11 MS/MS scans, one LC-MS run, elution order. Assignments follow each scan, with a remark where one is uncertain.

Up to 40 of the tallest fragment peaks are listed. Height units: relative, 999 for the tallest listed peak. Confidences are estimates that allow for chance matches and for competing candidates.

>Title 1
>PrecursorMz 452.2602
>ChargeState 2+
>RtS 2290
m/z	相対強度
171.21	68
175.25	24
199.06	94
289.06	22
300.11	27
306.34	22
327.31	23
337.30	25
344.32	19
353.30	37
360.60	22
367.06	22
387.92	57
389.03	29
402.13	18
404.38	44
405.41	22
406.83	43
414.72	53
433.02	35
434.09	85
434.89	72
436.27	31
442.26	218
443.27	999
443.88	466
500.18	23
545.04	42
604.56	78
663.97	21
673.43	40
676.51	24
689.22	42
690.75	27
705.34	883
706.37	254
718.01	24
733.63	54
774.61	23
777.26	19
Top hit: VVTSIEQK (70%)
What each peak is: 171.21: a2; 199.06: b2; 300.11: b3; 404.38: y3; 443.27: p-H2O++; 705.34: y6; 706.37: y6 isotope

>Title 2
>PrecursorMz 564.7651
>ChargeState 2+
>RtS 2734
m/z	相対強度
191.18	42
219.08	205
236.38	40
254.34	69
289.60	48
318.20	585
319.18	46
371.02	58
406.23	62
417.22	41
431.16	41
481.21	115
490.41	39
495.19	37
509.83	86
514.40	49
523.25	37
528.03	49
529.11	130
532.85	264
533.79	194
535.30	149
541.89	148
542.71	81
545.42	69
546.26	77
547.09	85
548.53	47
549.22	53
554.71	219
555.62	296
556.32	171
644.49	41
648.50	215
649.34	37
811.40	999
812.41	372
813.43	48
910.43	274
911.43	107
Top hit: M(+15.99)AVYLEDGSK (99%)
Explained intensity: 60%
What each peak is: 191.18: a2; 219.08: b2; 318.20: b3; 406.23: y4; 481.21: b4; 535.30: y5; 555.62: p-H2O++; 648.50: y6; 649.34: y6 isotope; 811.40: y7; 812.41: y7 isotope; 910.43: y8; 911.43: y8 isotope

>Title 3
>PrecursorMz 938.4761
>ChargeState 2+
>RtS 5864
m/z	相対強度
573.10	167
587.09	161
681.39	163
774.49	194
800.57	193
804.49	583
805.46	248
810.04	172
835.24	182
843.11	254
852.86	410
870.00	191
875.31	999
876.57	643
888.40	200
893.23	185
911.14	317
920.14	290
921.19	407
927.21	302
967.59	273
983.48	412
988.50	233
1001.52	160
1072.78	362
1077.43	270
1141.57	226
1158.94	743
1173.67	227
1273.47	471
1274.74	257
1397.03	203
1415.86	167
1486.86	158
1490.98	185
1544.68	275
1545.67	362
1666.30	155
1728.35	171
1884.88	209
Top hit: SSSGANVDGLLASSQGIANK (90%)
Explained intensity: 43%
What each peak is: 804.49: y8; 805.46: y8 isotope; 875.31: y9; 888.40: b10; 983.48: b11-H2O; 988.50: y10; 1001.52: b11; 1072.78: b12; 1141.57: b13-H2O or y12-NH3; 1158.94: y12; 1273.47: y13; 1486.86: y15; 1544.68: b17

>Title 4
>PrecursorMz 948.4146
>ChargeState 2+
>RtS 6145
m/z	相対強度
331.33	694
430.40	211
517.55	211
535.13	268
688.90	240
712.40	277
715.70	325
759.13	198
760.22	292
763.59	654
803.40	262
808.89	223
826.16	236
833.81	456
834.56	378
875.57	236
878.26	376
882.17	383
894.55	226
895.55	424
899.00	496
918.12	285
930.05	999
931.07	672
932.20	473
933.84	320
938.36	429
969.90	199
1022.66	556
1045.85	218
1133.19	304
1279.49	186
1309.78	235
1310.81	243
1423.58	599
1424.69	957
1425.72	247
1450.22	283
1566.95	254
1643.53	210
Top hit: NDGWNC(+57.02)QEEGEFVLAK (90%)
Explained intensity: 27%
What each peak is: 331.33: y3; 430.40: y4; 712.40: y12++; 763.59: y7; 833.81: y14++; 875.57: b7 or y8-NH3; 1133.19: b9; 1309.78: y11; 1310.81: y11 isotope; 1423.58: y12

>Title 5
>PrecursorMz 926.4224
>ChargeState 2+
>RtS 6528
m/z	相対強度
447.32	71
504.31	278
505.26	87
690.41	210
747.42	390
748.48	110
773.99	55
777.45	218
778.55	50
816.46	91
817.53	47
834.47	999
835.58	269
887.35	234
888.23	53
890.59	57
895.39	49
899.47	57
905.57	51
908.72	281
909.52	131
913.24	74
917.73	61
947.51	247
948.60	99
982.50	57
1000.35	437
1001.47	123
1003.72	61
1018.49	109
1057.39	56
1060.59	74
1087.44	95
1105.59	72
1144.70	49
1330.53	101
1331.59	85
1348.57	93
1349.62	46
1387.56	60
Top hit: IGAWEEFGQSGWGQDGK (90%)
Explained intensity: 53%
What each peak is: 447.32: y4; 504.31: y5; 505.26: y5 isotope; 690.41: y6; 747.42: y7; 748.48: y7 isotope; 816.46: y8-H2O or b7-NH3; 834.47: y8; 835.58: y8 isotope; 890.59: b8; 917.73: p-H2O++; 1018.49: b9; 1105.59: b10; 1144.70: b11-H2O; 1348.57: b12; 1349.62: b12 isotope; 1387.56: b13-H2O

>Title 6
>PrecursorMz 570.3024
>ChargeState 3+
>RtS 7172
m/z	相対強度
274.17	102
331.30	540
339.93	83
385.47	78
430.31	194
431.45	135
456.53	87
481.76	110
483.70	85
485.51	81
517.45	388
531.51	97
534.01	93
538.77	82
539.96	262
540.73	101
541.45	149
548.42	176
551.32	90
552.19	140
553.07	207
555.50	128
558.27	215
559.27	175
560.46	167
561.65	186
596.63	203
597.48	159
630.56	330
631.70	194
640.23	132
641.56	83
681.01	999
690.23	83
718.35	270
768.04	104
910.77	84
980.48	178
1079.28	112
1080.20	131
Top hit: VPAEFYDTGVLSVGVR (90%)
Explained intensity: 49%
What each peak is: 274.17: y2; 331.30: y3; 430.31: y4; 481.76: b9-H2O++; 517.45: y5; 531.51: b10-H2O++; 630.56: y6; 640.23: b12++; 681.01: b13-H2O++; 690.23: b13++; 718.35: b14++; 768.04: b15++; 980.48: b9

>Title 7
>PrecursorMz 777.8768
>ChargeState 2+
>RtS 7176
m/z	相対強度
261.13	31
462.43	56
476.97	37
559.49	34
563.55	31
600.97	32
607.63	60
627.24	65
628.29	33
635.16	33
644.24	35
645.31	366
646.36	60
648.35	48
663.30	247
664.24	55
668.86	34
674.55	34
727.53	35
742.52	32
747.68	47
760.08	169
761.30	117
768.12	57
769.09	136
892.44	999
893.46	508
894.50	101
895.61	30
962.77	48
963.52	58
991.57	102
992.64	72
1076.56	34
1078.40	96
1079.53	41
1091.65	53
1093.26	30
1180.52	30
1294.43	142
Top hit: IFDTSVPFGEWEK (99%)
Explained intensity: 75%
What each peak is: 261.13: b2; 462.43: y3; 645.31: b6-H2O; 646.36: b6-H2O isotope; 648.35: y5; 663.30: b6; 664.24: b6 isotope; 742.52: b7-H2O; 760.08: b7; 769.09: p-H2O++; 892.44: y7; 893.46: y7 isotope; 991.57: y8; 992.64: y8 isotope; 1078.40: y9; 1079.53: y9 isotope; 1294.43: y11

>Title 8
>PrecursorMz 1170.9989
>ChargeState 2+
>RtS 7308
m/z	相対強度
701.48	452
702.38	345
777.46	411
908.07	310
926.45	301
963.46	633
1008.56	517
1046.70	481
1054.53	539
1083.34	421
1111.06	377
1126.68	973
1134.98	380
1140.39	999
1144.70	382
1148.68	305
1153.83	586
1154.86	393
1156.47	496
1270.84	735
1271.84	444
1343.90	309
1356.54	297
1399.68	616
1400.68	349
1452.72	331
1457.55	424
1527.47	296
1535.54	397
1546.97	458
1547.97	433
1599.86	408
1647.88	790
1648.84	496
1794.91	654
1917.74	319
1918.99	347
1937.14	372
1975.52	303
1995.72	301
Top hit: SASETAFTFESGYDFNYYNK (90%)
Explained intensity: 40%
What each peak is: 701.48: y5; 777.46: b8-H2O; 963.46: y7; 1126.68: y8; 1270.84: y10; 1271.84: y10 isotope; 1399.68: y11; 1400.68: y11 isotope; 1546.97: y12; 1547.97: y12 isotope; 1647.88: y13; 1648.84: y13 isotope; 1794.91: y14

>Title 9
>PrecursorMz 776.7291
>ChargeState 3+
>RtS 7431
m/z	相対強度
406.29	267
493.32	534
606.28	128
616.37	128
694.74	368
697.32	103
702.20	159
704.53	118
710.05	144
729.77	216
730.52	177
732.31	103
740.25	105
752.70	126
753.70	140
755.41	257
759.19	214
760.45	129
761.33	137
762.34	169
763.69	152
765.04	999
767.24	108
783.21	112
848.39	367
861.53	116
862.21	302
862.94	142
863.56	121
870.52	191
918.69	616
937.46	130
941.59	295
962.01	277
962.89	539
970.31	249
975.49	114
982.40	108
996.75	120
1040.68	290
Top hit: AIDLNDIDAPNGLSIEAISSSGR (90%)
Explained intensity: 37%
What each peak is: 406.29: y4; 493.32: y5; 606.28: y6; 694.74: y14++; 755.41: b7; 862.21: b17++; 870.52: b8; 918.69: b18++; 941.59: b9; 962.01: b19++; 996.75: b20-H2O++

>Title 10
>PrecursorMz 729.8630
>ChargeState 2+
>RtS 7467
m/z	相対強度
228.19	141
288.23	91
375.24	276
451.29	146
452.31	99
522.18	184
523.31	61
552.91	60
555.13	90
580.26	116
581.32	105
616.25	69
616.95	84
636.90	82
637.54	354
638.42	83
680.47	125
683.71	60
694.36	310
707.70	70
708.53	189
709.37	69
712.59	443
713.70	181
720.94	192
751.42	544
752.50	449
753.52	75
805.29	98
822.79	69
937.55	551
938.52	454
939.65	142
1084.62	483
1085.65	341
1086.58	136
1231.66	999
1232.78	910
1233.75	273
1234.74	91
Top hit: VQFFWNGEYIR (99%)
Explained intensity: 64%
What each peak is: 228.19: b2; 288.23: y2; 375.24: b3; 451.29: y3; 522.18: b4; 523.31: b4 isotope; 580.26: y4; 616.25: y9++; 637.54: y5; 638.42: y5 isotope; 680.47: y10++ or a5; 708.53: b5; 709.37: b5 isotope; 720.94: p-H2O++; 751.42: y6; 937.55: y7; 1084.62: y8; 1085.65: y8 isotope; 1231.66: y9; 1232.78: y9 isotope

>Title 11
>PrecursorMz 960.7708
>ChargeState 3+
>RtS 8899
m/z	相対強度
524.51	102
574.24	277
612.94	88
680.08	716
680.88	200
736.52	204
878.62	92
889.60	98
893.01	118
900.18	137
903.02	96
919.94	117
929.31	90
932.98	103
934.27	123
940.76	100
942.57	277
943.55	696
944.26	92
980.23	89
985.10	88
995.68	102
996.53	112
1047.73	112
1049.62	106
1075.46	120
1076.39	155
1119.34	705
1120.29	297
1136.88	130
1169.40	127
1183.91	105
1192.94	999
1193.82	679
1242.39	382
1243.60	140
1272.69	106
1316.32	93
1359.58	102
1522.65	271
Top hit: YSFVFSC(+57.02)DC(+57.02)ENIPDVPDKFTGGPTK (90%)
Explained intensity: 42%
What each peak is: 524.51: y10++; 680.08: y13++; 736.52: y14++; 995.68: y18++; 1047.73: y10; 1075.46: y19++; 1119.34: y20++; 1192.94: y21++; 1242.39: y22++; 1522.65: b12

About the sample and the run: The sample is from Amphora coffeiformis. The study identifies the proteins of the adhesive trails secreted by the gliding fouling diatom Amphora coffeaeformis. Adhesive material was analysed crude or as a gel-filtration-purified high-molecular-weight (HMW) component, either native or deglycosylated with anhydrous HF, by GeLC-MS/MS, with each gel lane cut into slices. Adhesive isolated, solubilized with hydroxylamine, Superdex gel filtration for HMW component, optional anhydrous HF deglycosylation; SDS-PAGE, lanes cut into 4-10 slices, in-gel trypsin digestion; nanoLC-MS/MS on LTQ Orbitrap (180 min) or Impact HD QTOF (60 min). Recorded for this sample: material: adhesive trail material. The proteins had been digested by trypsin. Fragment m/z values are accurate only to about 0.5.